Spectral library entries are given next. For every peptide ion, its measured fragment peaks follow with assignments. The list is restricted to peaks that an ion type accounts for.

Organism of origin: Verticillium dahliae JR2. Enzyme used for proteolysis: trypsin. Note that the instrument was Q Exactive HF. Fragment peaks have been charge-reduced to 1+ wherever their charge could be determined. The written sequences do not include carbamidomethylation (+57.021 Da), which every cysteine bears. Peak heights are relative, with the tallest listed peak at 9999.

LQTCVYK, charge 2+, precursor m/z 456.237
101.0709 : 180 (immonium Q)
129.1024 : 2949 (y1-H2O+)
130.0859 : 792 (y1-NH3+)
136.0758 : 1828 (immonium Y)
147.1129 : 1842 (y1+)
214.1552 : 218 (a2+)
225.1242 : 1626 (b2-NH3+)
242.1503 : 2563 (b2+)
260.1073 : 234 (internal-CV)
262.0842 : 1025 (internal-TC)
292.1637 : 342 (y2-H2O+)
310.1762 : 3034 (y2+)
361.1538 : 1843 (internal-TCV)
409.2448 : 936 (y3+)
524.2199 : 187 (internal-TCVY)
569.2749 : 862 (y4+)
670.3235 : 9999 (y5+)
780.3659 : 2199 (y6-H2O+)
781.3541 : 3930 (y6-NH3+)
798.3831 : 2428 (y6+)
How sure: 0.99

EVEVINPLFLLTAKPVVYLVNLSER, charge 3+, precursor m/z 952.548
197.1276 : 140 (internal-PV)
200.1389 : 349 (internal-AK)
201.1234 : 3737 (a2+)
211.1077 : 1963 (b2-H2O+)
211.1431 : 426 (internal-PL)
212.1041 : 169 (internal-NP)
228.1351 : 201 (internal-IN)
229.1181 : 2600 (b2+)
325.1880 : 776 (internal-INP)
327.1993 : 147 (internal-VIN)
340.1499 : 3115 (b3-H2O+)
342.2013 : 143 (internal-EVI)
358.1596 : 3195 (b3+)
358.2119 : 658 (internal-PLF)
391.1914 : 187 (y3+)
429.2318 : 358 (a4+)
439.2173 : 1846 (b4-H2O+)
457.2287 : 1263 (b4+)
472.2531 : 385 (internal-NPLF)
552.3006 : 207 (b5-H2O+)
570.3186 : 164 (b5+)
584.3783 : 507 (internal-PLFLL)
618.3167 : 517 (y5+)
685.4274 : 277 (internal-PLFLLT)
717.3852 : 542 (y6+)
813.4564 : 145 (y7-NH3+)
830.4688 : 567 (y7+)
908.0515 : 148 (y16++)
993.5308 : 565 (y8+)
1092.5941 : 348 (y9+)
1191.6814 : 179 (y10+)
1200.2086 : 737 (y21++)
1288.7238 : 9999 (y11+)
1416.8180 : 1455 (y12+)
1487.8534 : 1789 (y13+)
1588.8958 : 2517 (y14+)
1701.9788 : 1169 (y15+)
1815.0511 : 467 (y16+)
1962.1378 : 327 (y17+)
2172.2722 : 2793 (y19+)
2286.3157 : 3003 (y20+)
2399.3877 : 1455 (y21+)
2498.4578 : 716 (y22+)
2627.4900 : 1334 (y23+)
How sure: 0.99

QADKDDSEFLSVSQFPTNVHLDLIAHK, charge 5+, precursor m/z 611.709
216.0978 : 1182 (internal-SQ)
233.1643 : 212 (internal-FL-CO)
261.1584 : 156 (internal-FL)
266.1608 : 426 (y2-H2O+)
284.1724 : 800 (y2+)
313.1492 : 522 (internal-PTN)
315.1685 : 117 (internal-ADK)
355.2075 : 889 (y3+)
412.2198 : 399 (internal-PTNV)
436.1730 : 116 (b8-H2O++)
468.2933 : 129 (y4+)
473.7747 : 182 (y8++)
580.3342 : 438 (y10++)
581.3748 : 350 (y5+)
621.8518 : 403 (y11-H2O++)
670.3864 : 662 (y12-H2O++)
696.4009 : 655 (y6+)
744.4108 : 209 (y13-NH3++)
808.4208 : 626 (y14-NH3++)
809.4971 : 671 (y7+)
860.4536 : 190 (y15++)
872.3259 : 637 (b8-NH3+)
889.3472 : 610 (b8+)
946.5499 : 1548 (y8+)
1018.4066 : 566 (b9-H2O+)
1036.4185 : 1848 (b9+)
1074.5823 : 933 (y19-H2O++)
1131.4752 : 151 (b10-H2O+)
1149.5070 : 572 (b10+)
1159.6528 : 185 (y10+)
1218.5231 : 2668 (b11-H2O+)
1236.5347 : 735 (b11+)
1260.7043 : 1108 (y11+)
1357.7601 : 9999 (y12+)
1504.8289 : 3022 (y13+)
How sure: 0.99

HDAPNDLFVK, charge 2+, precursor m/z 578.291
84.0814 : 2109 (immonium K-NH3)
86.0972 : 3593 (immonium L/I)
110.0717 : 9999 (immonium H)
120.0811 : 5058 (immonium F)
129.1025 : 5546 (y1-H2O+)
130.0865 : 1714 (y1-NH3+)
141.1013 : 279 (internal-AP-CO)
147.1128 : 4228 (y1+)
169.0970 : 313 (internal-AP)
212.1041 : 281 (internal-PN)
228.1722 : 378 (y2-H2O+)
235.0824 : 262 (b2-H2O+)
246.1809 : 2888 (y2+)
253.0934 : 7499 (b2+)
261.1578 : 257 (internal-LF)
306.1195 : 2561 (b3-H2O+)
324.1300 : 1952 (b3+)
325.6292 : 904 (b6++)
327.1296 : 1439 (internal-PND)
382.1699 : 266 (b7++)
393.2512 : 1267 (y3+)
440.2128 : 357 (internal-PNDL)
506.3333 : 1678 (y4+)
587.2827 : 309 (internal-PNDLF)
632.2371 : 257 (b6-H2O+)
650.2532 : 3122 (b6+)
735.3443 : 224 (a7+)
745.3276 : 300 (b7-H2O+)
763.3376 : 3762 (b7+)
832.4597 : 2134 (y7+)
903.4908 : 2988 (y8+)
910.4052 : 3654 (b8+)
1018.5191 : 2135 (y9+)
How sure: 0.99